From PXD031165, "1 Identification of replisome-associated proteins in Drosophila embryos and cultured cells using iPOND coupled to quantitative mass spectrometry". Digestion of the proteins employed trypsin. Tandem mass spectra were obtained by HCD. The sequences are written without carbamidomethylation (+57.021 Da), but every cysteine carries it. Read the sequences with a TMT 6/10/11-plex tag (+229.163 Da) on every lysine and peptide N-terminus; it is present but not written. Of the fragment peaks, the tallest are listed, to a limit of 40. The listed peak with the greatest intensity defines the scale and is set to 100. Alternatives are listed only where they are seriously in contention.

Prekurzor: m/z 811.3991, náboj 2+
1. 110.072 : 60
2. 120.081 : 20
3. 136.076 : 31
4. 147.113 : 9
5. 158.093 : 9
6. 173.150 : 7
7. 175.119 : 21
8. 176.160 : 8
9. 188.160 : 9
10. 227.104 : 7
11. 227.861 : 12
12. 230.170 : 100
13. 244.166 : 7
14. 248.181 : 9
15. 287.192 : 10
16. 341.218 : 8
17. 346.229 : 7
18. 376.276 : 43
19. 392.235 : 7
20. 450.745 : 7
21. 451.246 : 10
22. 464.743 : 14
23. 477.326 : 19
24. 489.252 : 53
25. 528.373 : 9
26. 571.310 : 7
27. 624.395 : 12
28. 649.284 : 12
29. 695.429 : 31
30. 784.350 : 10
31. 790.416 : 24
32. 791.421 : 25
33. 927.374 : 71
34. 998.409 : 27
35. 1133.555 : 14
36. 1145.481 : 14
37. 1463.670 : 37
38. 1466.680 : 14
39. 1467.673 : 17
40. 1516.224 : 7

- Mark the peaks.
  intact tag (230.170) | b6 (927.374) | b3 (489.252) | y1 (376.276) | immonium Y (136.076) | y4 (695.429) | b7 (998.409) | immonium F (120.081) | y2 (477.326) | b8 (1145.481) | y7 (1133.555) | b4 (649.284) | y3 (624.395) | b1 (287.192) | a2 (346.229)

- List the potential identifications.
  GSDCYDAFTK, probability 0.99

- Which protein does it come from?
  GEO12235p1 (Mia40, Q9VAA6), residues 81 to 90.

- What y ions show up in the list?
  y1, y2, y3, y4 and y7.